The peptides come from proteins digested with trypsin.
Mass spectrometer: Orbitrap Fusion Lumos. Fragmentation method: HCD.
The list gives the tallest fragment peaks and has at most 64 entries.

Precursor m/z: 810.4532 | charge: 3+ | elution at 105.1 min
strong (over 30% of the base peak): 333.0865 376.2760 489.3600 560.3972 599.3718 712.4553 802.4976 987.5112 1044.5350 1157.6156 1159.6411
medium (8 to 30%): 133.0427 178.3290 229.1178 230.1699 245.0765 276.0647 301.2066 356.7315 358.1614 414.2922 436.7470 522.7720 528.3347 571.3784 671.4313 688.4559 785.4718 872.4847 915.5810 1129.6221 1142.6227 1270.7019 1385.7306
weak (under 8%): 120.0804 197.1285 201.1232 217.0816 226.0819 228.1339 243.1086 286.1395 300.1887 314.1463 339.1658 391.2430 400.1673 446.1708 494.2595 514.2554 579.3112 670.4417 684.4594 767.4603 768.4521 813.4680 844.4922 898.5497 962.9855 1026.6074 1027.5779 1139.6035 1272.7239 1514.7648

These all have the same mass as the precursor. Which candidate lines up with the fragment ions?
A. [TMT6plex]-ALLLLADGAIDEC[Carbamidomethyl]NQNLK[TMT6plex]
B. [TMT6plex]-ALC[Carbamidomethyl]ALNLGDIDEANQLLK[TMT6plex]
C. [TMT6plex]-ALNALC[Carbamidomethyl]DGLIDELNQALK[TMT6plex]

C, i.e. [TMT6plex]-ALNALC[Carbamidomethyl]DGLIDELNQALK[TMT6plex]. For the b and y ions, the match counts are 4 for A, 12 for B and 20 for C.

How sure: 0.99
Matched peaks: 376.2760: y1 +K[TMT6plex] | 489.3600: y2 +L | 560.3972: y3 +A | 688.4559: y4 +Q | 802.4976: y5 +N | 915.5810: y6 +L | 1159.6411: y8 +DE | 1272.7239: y9 +I | 301.2066: b1 +[TMT6plex]-A | 414.2922: b2 +L | 528.3347: b3 +N | 599.3718: b4 +A | 712.4553: b5 +L | 872.4847: b6 +C[Carbamidomethyl] | 987.5112: b7 +D | 1044.5350: b8 +G | 1157.6156: b9 +L | 1270.7019: b10 +I | 1385.7306: b11 +D | 1514.7648: b12 +E | 670.4417: y4-H2O | 671.4313: y4-NH3 | 785.4718: y5-NH3 | 898.5497: y6-NH3 | 1026.6074: y7-H2O | 1142.6227: y8-NH3 | 1139.6035: b9-H2O | 571.3784: a4 | 684.4594: a5 | 844.4922: a6 | 1129.6221: a9 | 201.1232: int(ID-CO) | 217.0816: int(DE-CO) | 228.1339: int(LN) | 229.1178: int(ID) | 243.1086: int(NQ) | 245.0765: int(DE) | 276.0647: int(C[Carbamidomethyl]D) | 286.1395: int(DGL) | 314.1463: int(NQA) | 333.0865: int(C[Carbamidomethyl]DG) | 358.1614: int(IDE) | 446.1708: int(LC[Carbamidomethyl]DG) | 133.0427: C(cam) immonium | 230.1699: whole tag